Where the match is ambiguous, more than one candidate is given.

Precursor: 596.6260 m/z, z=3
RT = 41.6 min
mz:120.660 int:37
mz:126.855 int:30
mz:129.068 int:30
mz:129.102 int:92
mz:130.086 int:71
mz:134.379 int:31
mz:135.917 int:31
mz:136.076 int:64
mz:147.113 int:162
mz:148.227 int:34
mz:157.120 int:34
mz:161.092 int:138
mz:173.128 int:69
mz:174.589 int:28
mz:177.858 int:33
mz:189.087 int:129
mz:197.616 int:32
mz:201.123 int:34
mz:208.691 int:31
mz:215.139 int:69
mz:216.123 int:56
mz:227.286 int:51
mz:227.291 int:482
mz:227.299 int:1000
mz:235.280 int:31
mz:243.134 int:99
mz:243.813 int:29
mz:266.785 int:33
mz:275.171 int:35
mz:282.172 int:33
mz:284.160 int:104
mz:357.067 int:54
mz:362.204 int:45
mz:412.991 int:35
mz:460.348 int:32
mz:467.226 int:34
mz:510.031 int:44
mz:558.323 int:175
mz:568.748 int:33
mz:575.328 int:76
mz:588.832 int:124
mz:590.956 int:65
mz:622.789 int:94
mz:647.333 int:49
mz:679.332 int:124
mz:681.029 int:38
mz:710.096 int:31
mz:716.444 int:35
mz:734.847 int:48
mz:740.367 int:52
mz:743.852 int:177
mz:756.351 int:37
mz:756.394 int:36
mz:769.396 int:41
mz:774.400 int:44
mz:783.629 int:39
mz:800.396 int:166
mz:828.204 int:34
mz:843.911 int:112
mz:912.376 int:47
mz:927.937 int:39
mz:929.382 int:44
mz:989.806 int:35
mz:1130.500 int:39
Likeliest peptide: TSLELWM[Oxidation]HTDPVSQK
Probability: 0.99
Elemental formula: C78H122N20O26S
Theoretical neutral mass: 1786.8560 Da
Bond coverage: 10 of 14
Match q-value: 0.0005
From protein: Nicastrin (NCSTN, Q92542)
Protein positions: 372-386
Organism: Homo sapiens
Neutral mass: 1786.856 Da
Fragment ions:
| m/z | ion |
|---|---|
| 147.113 | y1+ |
| 275.171 | y2+ |
| 362.204 | y3+ |
| 558.323 | y5+ |
| 774.400 | y7+ |
| 622.789 | y10++ |
| 679.332 | y11++ |
| 743.852 | y12++ |
| 800.396 | y13++ |
| 843.911 | y14++ |
| 189.087 | b2+ |
| 129.102 | y1-H2O+ |
| 130.086 | y1-NH3+ |
| 756.394 | y7-H2O+ |
| 647.333 | y11-CH4SO++ |
| 734.847 | y12-H2O++ |
| 284.160 | b3-H2O+ |
| 161.092 | a2+ |
| 590.956 | prec-NH3+++ |

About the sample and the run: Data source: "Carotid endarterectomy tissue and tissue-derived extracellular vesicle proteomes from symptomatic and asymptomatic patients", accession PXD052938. The sample comes from Homo sapiens. Carotid endarterectomy specimens from symptomatic and asymptomatic patients were dissected into the maximally diseased plaque zone and adjacent marginal zones. Extracellular vesicles were isolated from each region and profiled by label-free proteomics alongside a subset of intact tissues. The aim is to see how the plaque vesicle proteome differs by symptom status and tissue region. Peptides were generated by digestion with trypsin. Mass spectrometer Orbitrap Exploris 480, fragmentation HCD.